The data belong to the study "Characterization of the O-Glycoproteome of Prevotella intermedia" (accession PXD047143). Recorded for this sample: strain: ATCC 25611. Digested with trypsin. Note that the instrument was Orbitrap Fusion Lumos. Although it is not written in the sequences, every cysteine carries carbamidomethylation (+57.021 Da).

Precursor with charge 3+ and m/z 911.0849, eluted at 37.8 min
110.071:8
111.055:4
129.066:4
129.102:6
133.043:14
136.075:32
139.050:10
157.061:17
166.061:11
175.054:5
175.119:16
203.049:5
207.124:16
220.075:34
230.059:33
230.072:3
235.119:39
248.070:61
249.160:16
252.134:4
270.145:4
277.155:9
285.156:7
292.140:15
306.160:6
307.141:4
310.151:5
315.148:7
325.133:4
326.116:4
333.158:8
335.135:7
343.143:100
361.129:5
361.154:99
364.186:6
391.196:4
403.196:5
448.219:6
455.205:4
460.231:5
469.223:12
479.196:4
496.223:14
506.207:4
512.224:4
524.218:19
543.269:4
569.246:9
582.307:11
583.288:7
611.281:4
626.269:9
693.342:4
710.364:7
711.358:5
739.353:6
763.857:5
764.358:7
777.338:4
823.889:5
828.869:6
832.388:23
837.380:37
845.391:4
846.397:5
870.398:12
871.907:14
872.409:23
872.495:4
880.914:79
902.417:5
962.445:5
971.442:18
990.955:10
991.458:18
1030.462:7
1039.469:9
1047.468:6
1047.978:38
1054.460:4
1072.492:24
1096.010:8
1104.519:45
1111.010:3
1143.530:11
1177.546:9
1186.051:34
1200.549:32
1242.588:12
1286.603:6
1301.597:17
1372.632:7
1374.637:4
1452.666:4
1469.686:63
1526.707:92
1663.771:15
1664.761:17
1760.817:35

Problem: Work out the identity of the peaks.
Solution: 175.119 y1; 306.160 y2; 469.223 y3; 582.307 y4; 710.364 y5; 870.398 y6; 1072.492 y8; 1143.530 y9; 1200.549 y10; 1301.597 y11; 1372.632 y12; 1469.686 y13; 1526.707 y14; 763.857 y14^2+; 1663.771 y15; 832.388 y15^2+; 962.445 y17^2+; 990.955 y18^2+; 1047.978 y19^2+; 1104.519 y20^2+; 1186.051 y21^2+; 1242.588 y22^2+; 248.070 b2; 361.154 b3; 524.218 b4; 1760.817 b17; 880.914 b17^2+; 693.342 y5-NH3; 1452.666 y13-NH3; 1039.469 y19-NH3^2+; 1096.010 y20-NH3^2+; 1177.546 y21-NH3^2+; 230.059 b2-H2O; 343.143 b3-H2O; 506.207 b4-H2O; 871.907 b17-H2O^2+; 133.043 a1; 220.075 a2; 333.158 a3; 496.223 a4; 129.066 GA internal; 207.124 PH-CO internal; 235.119 PH internal; 249.160 LY-CO internal; 252.134 PAT-H2O internal; 270.145 PAT internal; 277.155 LY internal; 285.156 ING internal; 292.140 PHG internal; 335.135 NGY internal; 364.186 SLY internal; 391.196 YIN internal; 448.219 YING internal; 455.205 GYPH internal; 460.231 PHGPA internal; 110.071 immonium H; 136.075 immonium Y; 764.358 y14^2+ isotope; 872.409 b17-H2O^2+ isotope; 991.458 y18^2+ isotope; 1664.761 y15 isotope

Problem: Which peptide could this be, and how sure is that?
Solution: CSLYINGYPHGPATGATTCQLYMR (confidence 99%)

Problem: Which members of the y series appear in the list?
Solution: y1, y2, y3, y4, y5, y6, y8, y9, y10, y11, y12, y13, y14, y15, y17, y18, y19, y20, y21 and y22.